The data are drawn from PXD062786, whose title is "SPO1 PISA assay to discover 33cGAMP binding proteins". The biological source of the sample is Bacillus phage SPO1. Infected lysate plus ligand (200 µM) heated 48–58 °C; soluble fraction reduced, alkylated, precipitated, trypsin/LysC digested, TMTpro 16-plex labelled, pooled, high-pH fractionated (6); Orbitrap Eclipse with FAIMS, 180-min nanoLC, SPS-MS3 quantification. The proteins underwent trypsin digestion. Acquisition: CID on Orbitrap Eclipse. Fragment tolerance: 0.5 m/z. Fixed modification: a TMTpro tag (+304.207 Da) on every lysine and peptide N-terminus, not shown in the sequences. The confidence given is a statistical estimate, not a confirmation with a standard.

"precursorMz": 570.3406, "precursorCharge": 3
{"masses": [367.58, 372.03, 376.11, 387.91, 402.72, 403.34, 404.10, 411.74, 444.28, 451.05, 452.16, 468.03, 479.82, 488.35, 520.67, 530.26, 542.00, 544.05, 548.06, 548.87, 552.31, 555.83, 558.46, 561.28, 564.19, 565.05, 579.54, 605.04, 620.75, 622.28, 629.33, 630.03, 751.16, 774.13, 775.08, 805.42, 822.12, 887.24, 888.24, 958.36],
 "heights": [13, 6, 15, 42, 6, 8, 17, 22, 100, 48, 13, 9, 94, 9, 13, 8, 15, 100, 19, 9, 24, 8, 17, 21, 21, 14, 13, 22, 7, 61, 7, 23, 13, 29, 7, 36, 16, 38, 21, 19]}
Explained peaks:
mz,ion
451.05,y1
565.05,y2
622.28,y3
751.16,y4
376.11,y4++
822.12,y5
411.74,y5++
468.03,y6++
774.13,b4
887.24,b5
444.28,b5++
958.36,b6
479.82,b6++
544.05,b7++
548.06,y2-NH3
579.54,y8-H2O++
620.75,b9-H2O++
452.16,y1 iso1
548.87,y2-NH3 iso1
775.08,b4 iso1
888.24,b5 iso1
Best hit: IDQLIAEGNK, 0.99
Precursor mass error: -1.0 ppm; Matched intensity: 68%; Backbone bonds with an ion: 6 of 9; Observed mass: 1708.000 Da; Order not shown by the fragments: I1-L4